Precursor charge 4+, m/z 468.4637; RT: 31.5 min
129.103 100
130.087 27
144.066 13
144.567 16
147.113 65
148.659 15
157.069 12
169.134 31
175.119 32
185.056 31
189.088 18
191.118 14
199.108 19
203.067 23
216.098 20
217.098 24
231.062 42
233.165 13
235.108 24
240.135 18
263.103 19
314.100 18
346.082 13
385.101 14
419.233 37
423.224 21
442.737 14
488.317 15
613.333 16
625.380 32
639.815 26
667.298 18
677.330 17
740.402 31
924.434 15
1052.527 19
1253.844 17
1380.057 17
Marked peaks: 147.113 is y1+ +K, 423.224 is y3+ +FE, 667.298 is y5+ +ED, 924.434 is y7+ +EK, 1052.527 is y8+ +K, 639.815 is y10++ +PE, 263.103 is b2+ +FD, 129.103 is y1-H2O+, 130.087 is y1-NH3+, 235.108 is a2+
Suggested sequence: FDDTNPEKEKEDFEK - 99%
Modified residues: none
Elemental formula: C81H119N19O32
Calculated monoisotopic mass: 1869.8269 Da
Mass error: -0.6 ppm
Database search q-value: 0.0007
Species: Dicentrarchus labrax
Precursor neutral mass: 1869.826 Da
Residues whose order the peaks leave open: F1-D2, D3-N5, P6-E7, E9-K10, E11-D12, F13-E14

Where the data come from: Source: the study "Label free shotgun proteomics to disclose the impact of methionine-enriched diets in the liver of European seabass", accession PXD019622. Sample source (organism): Dicentrarchus labrax. Liver protein extracted in urea/thiourea/CHAPS, 2-D cleanup, SP3 preparation, Trypsin/LysC digestion; nanoLC on 50 cm C18 EASY-Spray column coupled to Q Exactive, positive DDA top-10 HCD; TOP3 precursor-intensity label-free quantification. Sample conditions: material: liver; time: 85 days of feeding. The protein sample was treated with trypsin for digestion. Which instrument? Q Exactive.